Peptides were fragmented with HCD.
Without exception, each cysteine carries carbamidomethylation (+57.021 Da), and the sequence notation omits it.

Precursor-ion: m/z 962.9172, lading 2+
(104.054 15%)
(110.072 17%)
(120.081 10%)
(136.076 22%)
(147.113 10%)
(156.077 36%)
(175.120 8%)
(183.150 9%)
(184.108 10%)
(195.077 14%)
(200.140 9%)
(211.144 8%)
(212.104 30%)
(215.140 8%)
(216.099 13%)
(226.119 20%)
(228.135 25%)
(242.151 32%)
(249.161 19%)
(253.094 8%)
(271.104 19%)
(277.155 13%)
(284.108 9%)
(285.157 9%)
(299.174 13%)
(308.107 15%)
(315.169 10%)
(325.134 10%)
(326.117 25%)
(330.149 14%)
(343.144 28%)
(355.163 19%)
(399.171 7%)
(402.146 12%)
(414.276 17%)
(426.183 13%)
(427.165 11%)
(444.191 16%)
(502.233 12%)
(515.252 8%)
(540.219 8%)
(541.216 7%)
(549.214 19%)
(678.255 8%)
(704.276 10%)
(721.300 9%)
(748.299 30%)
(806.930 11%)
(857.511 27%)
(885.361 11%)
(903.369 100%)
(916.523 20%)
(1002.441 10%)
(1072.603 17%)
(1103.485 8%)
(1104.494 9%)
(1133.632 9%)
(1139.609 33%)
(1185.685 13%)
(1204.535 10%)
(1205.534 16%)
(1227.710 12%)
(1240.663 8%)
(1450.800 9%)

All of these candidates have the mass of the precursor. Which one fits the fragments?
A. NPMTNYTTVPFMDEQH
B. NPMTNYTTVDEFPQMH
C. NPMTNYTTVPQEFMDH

C fits best.

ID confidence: 0.99
Peak labels: {"imm M": 104.05, "imm H": 110.07, "imm F": 120.08, "imm Y": 136.08, "y1": 156.08, "a2": 184.11, "b2-NH3": 195.08, "b2": 212.10, "int TN": 216.10, "int PQ": 226.12, "y2-H2O": 253.09, "y2": 271.10, "b3-H2O": 325.13, "b3-NH3": 326.12, "int PMT": 330.15, "b3": 343.14, "int PQE": 355.16, "y3": 402.15, "b4-H2O": 426.18, "b4-NH3": 427.17, "b4": 444.19, "int PQEF": 502.23, "y4": 549.21, "y5": 678.26, "b6-NH3": 704.28, "b6": 721.30, "int PQEFMD": 748.30, "y7-H2O": 885.36, "y7": 903.37, "y8": 1002.44, "y9": 1103.49, "y9 isotope": 1104.49, "y10": 1204.54}